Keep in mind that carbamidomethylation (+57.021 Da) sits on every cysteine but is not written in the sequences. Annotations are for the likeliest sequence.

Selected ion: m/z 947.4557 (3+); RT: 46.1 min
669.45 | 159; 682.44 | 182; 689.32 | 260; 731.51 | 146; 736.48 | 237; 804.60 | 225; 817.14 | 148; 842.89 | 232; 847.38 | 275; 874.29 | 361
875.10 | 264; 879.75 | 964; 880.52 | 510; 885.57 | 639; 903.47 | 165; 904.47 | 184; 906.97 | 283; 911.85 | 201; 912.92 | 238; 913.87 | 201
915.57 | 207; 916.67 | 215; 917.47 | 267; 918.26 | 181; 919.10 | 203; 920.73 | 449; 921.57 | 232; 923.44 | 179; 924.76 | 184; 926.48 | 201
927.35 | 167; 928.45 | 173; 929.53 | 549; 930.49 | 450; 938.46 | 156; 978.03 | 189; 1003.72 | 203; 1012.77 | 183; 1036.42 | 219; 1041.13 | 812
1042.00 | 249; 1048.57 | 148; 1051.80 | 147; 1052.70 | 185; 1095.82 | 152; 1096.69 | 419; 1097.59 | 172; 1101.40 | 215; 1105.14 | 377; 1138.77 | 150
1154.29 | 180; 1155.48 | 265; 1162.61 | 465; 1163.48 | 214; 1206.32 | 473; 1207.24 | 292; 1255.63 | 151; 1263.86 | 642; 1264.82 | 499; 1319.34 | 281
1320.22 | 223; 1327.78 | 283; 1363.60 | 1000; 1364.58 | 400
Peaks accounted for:
y9 1036.42
y12^2+ +ATE 669.45
y15^2+ +HCI 874.29
y17^2+ +LY 1012.77
y18^2+ +G 1041.13
y19^2+ +Q 1105.14
y20^2+ +D 1162.61
y21^2+ +S 1206.32
y22^2+ +D 1263.86
y23^2+ +Q 1327.78
y23^3+ 885.57
b22^2+ 1255.63
b18^2+ or y17-H2O^2+ 1003.72
Peptide: SVQDSDQGLYHCIATENSFKQTIAK, 0.99
Modified residues: only the fixed ones; Chemical formula: C121H190N34O43S; Theoretical neutral mass: 2839.3447 Da; Bond coverage: 11 of 24; From protein: Semaphorin-3C (Sema3c, Q62181); Taxon: Mus musculus

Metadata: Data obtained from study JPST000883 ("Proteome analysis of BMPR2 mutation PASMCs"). Source organism: Mus musculus. Sample conditions: material: pulmonary artery smooth muscle cells; genotype: BMPR2 mutant, PERK conditional knockout; treatment: hypoxia. The protease used was trypsin. These spectra were measured on Orbitrap Fusion ETD. Fragment tolerance: 0.5 m/z.